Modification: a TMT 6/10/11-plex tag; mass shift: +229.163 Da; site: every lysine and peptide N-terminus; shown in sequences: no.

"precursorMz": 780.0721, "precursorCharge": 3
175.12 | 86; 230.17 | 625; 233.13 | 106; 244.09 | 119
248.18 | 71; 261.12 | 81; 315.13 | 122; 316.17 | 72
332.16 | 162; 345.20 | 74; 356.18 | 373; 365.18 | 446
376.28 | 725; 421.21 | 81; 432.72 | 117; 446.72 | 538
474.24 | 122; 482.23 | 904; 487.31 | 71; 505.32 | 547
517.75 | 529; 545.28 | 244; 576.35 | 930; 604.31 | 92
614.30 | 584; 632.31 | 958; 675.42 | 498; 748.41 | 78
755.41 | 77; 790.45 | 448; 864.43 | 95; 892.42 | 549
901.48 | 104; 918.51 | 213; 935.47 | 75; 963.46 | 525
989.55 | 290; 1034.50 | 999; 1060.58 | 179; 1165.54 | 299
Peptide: DEASPYAAMLAAQDVAEK - high, 99%
Precursor mass error: +0.7 ppm
Explained intensity: 75%
Protein's organism: Drosophila melanogaster
Fragment ions:
175.12 | 86 unassigned; 230.17 | 625 intact tag; 233.13 | 106 PY-CO internal; 244.09 | 119 QD internal
248.18 | 71 unassigned; 261.12 | 81 PY internal; 315.13 | 122 AQD internal; 316.17 | 72 AML internal
332.16 | 162 PYA internal; 345.20 | 74 b1; 356.18 | 373 unassigned; 365.18 | 446 unassigned
376.28 | 725 y1; 421.21 | 81 unassigned; 432.72 | 117 unassigned; 446.72 | 538 unassigned
474.24 | 122 b2; 482.23 | 904 unassigned; 487.31 | 71 y2-H2O; 505.32 | 547 y2
517.75 | 529 unassigned; 545.28 | 244 b3; 576.35 | 930 y3; 604.31 | 92 a4
614.30 | 584 b4-H2O; 632.31 | 958 b4; 675.42 | 498 y4; 748.41 | 78 unassigned
755.41 | 77 unassigned; 790.45 | 448 y5; 864.43 | 95 a6; 892.42 | 549 b6
901.48 | 104 y6-NH3; 918.51 | 213 y6; 935.47 | 75 a7; 963.46 | 525 b7
989.55 | 290 y7; 1034.50 | 999 b8; 1060.58 | 179 y8; 1165.54 | 299 b9

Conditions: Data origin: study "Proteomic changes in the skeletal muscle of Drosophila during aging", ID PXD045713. Source species: Drosophila melanogaster. Proteins were subjected to digestion with trypsin. Measured on Orbitrap Fusion (HCD).